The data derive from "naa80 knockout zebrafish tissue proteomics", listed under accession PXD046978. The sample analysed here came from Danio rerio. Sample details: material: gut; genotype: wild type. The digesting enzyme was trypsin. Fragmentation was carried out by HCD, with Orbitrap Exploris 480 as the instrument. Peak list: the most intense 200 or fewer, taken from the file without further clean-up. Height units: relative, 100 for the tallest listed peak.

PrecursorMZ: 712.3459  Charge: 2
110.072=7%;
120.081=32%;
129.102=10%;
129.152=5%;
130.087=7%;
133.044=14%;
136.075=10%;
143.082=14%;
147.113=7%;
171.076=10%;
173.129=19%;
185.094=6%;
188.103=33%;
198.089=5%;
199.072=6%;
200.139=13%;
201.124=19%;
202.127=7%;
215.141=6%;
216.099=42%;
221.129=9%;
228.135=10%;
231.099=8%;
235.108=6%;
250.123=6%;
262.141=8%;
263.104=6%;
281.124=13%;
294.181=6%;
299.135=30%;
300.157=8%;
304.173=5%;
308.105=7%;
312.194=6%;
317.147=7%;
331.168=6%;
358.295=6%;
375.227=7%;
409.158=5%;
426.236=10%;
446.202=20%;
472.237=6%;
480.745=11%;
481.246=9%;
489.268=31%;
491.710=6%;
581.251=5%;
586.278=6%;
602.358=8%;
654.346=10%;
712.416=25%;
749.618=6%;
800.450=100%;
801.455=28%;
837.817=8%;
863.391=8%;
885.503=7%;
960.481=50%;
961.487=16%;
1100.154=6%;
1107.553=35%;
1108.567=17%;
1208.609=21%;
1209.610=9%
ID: NTTFC[Carbamidomethyl]PTINLDK
ID confidence: 90%
Close rivals: none found
Modifications: carbamidomethylation on C5
Chemical formula: C61H98N16O21S
Precursor error: -2.9 ppm
Matched intensity: 70%
Backbone bonds with an ion: 9 of 11
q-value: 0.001
Protein match: Large ribosomal subunit protein uL15 (rpl27a, Q6P2M0)
Location: 66-77
Observed mass: 1422.677 Da
Residues whose order the peaks leave open: N1-T2, P6-T7
Annotation: [(120.081, "imm(F)"), (129.102, "y1-H2O"), (130.087, "y1-NH3"), (133.044, "imm(C(cam))"), (147.113, "y1"), (188.103, "a2"), (198.089, "b2-H2O"), (199.072, "b2-NH3"), (200.139, "int IN-CO"), (215.141, "int TI"), (216.099, "b2"), (228.135, "int IN"), (262.141, "y2"), (294.181, "int PTI-H2O"), (299.135, "b3-H2O"), (308.105, "int FC[Carbamidomethyl]"), (312.194, "int PTI"), (317.147, "b3"), (375.227, "y3"), (409.158, "int TFC[Carbamidomethyl]"), (426.236, "int PTIN"), (446.202, "b4-H2O"), (472.237, "y4-NH3"), (480.745, "y8 2+"), (481.246, "y8 2+ isotope"), (489.268, "y4"), (602.358, "y5"), (654.346, "int PTINLD"), (800.450, "y7"), (801.455, "y7 isotope"), (960.481, "y8"), (961.487, "y8 isotope"), (1107.553, "y9"), (1208.609, "y10"), (1209.610, "y10 isotope")]